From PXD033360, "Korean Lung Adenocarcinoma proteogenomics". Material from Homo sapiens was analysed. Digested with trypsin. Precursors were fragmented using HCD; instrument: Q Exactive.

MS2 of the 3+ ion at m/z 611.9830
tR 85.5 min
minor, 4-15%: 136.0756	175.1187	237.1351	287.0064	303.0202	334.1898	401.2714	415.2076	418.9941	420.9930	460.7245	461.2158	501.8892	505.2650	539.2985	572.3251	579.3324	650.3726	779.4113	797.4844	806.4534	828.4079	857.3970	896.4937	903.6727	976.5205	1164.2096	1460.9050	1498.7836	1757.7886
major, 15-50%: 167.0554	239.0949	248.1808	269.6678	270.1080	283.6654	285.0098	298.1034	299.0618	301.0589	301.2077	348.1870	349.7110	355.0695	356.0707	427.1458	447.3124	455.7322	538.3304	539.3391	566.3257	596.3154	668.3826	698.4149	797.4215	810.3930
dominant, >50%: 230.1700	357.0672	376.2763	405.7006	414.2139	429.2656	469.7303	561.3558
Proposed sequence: (tmt)-AQHEDQVEQ(deam)YK(tmt) (almost certain)
PTMs: a TMT 6/10/11-plex tag on the N-terminus, deamidation on Q9 and a TMT 6/10/11-plex tag on K11
Elemental formula: C74[13C]8H126N18[15N]2O27
Calculated monoisotopic mass: 1832.9310 Da
Share of listed intensity explained: 43%
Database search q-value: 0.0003
From protein: Prelamin-A/C (LMNA, P02545)
Residues: 250-260
Species: Homo sapiens
Ions assigned: b5(2+) 405.7006; cleaved tag 230.1700; y1 376.2763; b2 429.2656; b6(2+) 469.7303; y2 539.3391; y4 797.4215; b4(2+) 348.1870; y3 668.3826; b3 566.3257; b5 810.3930; a3 538.3304; b1 301.2077; b3(2+) 283.6654; y5 896.4937; y4-H2O 779.4113; a2 401.2714; y3-H2O 650.3726; Y immonium 136.0756; b6-H2O(2+) 460.7245; b6-NH3(2+) 461.2158